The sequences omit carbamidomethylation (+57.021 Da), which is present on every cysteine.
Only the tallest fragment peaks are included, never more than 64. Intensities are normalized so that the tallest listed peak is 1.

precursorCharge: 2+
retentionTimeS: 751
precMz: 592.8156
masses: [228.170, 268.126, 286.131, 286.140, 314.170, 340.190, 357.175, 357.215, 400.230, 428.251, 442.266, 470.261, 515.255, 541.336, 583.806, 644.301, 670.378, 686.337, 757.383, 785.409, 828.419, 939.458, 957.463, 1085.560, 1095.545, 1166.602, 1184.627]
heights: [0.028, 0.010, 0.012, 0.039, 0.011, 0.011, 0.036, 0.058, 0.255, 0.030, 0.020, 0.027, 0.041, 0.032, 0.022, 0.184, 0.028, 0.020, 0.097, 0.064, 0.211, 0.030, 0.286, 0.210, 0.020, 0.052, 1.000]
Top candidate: VKEAIEDPQR
Confidence in the match: 0.50
Lower-ranked matches: VKEALEDPQR - 0.50
Precursor neutral mass: 1183.617 Da
Interpreted peaks (best match):
400.230 y3
515.255 y4
644.301 y5
757.383 y6
828.419 y7
957.463 y8
1085.560 y9
228.170 b2
357.215 b3
428.251 b4
541.336 b5
670.378 b6
785.409 b7
939.458 y8-H2O
340.190 b3-NH3
583.806 prec-H2O++
1184.627 prec
314.170 EAI internal
442.266 KEAI internal

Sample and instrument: Sample species: Caulobacter vibrioides NA1000. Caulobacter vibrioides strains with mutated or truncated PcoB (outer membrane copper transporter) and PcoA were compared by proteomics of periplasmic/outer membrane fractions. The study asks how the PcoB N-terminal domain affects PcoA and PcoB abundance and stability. enzyme=trypsin. The instrument was timsTOF Pro.